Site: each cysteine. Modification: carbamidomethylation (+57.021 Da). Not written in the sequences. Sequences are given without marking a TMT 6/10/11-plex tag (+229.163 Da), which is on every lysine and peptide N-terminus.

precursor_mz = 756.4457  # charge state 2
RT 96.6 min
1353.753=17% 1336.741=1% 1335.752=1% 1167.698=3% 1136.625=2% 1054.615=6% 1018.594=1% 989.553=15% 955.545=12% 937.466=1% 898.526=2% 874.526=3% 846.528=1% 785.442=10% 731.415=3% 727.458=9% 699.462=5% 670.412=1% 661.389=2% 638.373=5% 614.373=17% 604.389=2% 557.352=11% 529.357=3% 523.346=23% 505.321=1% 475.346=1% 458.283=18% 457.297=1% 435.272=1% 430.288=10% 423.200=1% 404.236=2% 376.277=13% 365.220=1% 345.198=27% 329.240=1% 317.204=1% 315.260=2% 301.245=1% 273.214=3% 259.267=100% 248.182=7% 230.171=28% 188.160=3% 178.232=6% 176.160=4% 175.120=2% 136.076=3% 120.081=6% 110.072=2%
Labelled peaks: 120.08: immonium F | 230.17: cleaved tag | 317.20: a1 | 345.20: b1 | 376.28: y1 | 430.29: a2 | 458.28: b2 | 523.35: y2 | 529.36: a3 | 557.35: b3 | 614.37: b4 | 638.37: y3 | 699.46: a5 | 727.46: b5 | 785.44: y4 | 846.53: a6 | 874.53: b6 | 898.53: y5 | 955.55: y6 | 989.55: b7 | 1054.62: y7 | 1136.63: b8 | 1167.70: y8
Interpretation: DIVGIFDFK
Estimated confidence: very high, 99%
Modifications: only the fixed ones; Monoisotopic mass: 1510.8801 Da; Intensity explained: 57%; Cleavages seen: 8 of 8; Stretches of unproven order: none

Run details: The sample was prepared from Bacillus subtilis PY79. Spores lysed in 8 M urea, reduced with TCEP, alkylated with chloroacetamide, digested with LysC and trypsin, C18 desalted, TMT10plex labelled, high-pH reversed-phase fractionated into 8 fractions; nano-UPLC C18 with Orbitrap Fusion Lumos HCD data-dependent acquisition. Recorded for this sample: strain: PY79; material: mature spores; extract: high pH reversed-phase peptide fraction; fraction: 6. Proteins were proteolysed with trypsin.